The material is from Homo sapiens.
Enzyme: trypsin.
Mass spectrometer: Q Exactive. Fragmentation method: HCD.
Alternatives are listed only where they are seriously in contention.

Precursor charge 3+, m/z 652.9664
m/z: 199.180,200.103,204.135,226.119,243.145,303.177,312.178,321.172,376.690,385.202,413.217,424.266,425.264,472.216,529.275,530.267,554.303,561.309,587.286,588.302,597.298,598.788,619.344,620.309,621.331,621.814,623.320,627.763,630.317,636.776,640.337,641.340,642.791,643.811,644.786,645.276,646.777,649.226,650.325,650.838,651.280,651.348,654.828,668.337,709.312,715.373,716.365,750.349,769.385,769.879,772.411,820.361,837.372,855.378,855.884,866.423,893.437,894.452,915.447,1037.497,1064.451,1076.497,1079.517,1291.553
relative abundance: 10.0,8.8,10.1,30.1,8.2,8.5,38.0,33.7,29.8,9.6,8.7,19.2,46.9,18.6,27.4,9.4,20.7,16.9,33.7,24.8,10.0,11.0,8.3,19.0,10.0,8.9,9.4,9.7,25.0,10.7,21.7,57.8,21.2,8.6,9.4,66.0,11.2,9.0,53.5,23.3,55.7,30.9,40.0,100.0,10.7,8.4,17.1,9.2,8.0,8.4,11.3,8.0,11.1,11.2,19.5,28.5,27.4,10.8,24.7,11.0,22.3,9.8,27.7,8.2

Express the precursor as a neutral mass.
Multiplying (m/z − 1.00728) by 3 gives a neutral mass of 1955.877 Da.

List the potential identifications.
EDARPVPQGSC[+47.9847]QSELHR (prob. 0.85); else another sequence or form (prob. 0.15)

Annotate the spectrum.
312.178 y2 +HR, 425.264 y3 +L, 554.303 y4 +E, 641.340 y5 +S, 321.172 y5(2+), 769.385 y6 +Q, 385.202 y6(2+), 1064.451 y9 +GSC[+47.9847], 645.276 y11(2+) +PQ, 472.216 b4, 668.337 b6 +PV, 893.437 b8 +PQ, 1037.497 b10 +GS, 623.320 y5-H2O, 376.690 y6-NH3(2+), 636.776 y11-NH3(2+), 650.325 b6-H2O, 226.119 internal PQ, 424.266 internal ARPV, 649.226 internal PQGSC[+47.9847]Q

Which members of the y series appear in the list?
y2, y3, y4, y5, y6, y9 and y11.